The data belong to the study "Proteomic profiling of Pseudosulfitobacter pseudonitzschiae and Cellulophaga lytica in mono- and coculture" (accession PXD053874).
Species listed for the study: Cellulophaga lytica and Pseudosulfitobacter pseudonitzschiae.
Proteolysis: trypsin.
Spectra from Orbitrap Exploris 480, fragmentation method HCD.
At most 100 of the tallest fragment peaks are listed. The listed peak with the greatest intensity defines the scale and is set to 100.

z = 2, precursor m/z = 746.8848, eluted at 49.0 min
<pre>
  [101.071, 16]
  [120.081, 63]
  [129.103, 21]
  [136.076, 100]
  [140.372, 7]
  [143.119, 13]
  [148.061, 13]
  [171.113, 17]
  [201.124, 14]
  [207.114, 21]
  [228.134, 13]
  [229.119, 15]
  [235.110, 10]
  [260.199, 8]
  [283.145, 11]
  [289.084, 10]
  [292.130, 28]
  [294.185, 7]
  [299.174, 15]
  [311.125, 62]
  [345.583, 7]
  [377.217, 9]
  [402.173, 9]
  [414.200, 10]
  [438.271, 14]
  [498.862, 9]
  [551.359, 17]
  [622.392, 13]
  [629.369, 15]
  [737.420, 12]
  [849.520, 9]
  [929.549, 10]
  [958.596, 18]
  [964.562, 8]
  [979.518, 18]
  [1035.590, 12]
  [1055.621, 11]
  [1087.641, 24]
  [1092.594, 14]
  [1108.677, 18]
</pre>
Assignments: 136.076: immonium Y; 120.081: immonium F; 311.125: y2; 171.113: b2; 551.359: PLLNI internal; 101.071: immonium Q; 229.119: ID internal; 299.174: b3; 201.124: ID-CO internal; 438.271: VQPL internal; 148.061: y1; 622.392: b6; 228.134: VQ internal; 143.119: a2; 1035.590: b10; 414.200: NIDA internal; 849.520: b8; 964.562: b9
Assignment: AVQPLLNIDAFYE
Probability correct: 90%
Modifications: none
Chemical formula: C70H105N15O21
Mass error: -3.9 ppm
Intensity explained: 59%
Bond coverage: 8 of 12
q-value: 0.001
Precursor neutral mass: 1491.755 Da
Specificity: one end was not made by the enzyme
Order not shown by the fragments: A1-V2, P4-L6, N7-I8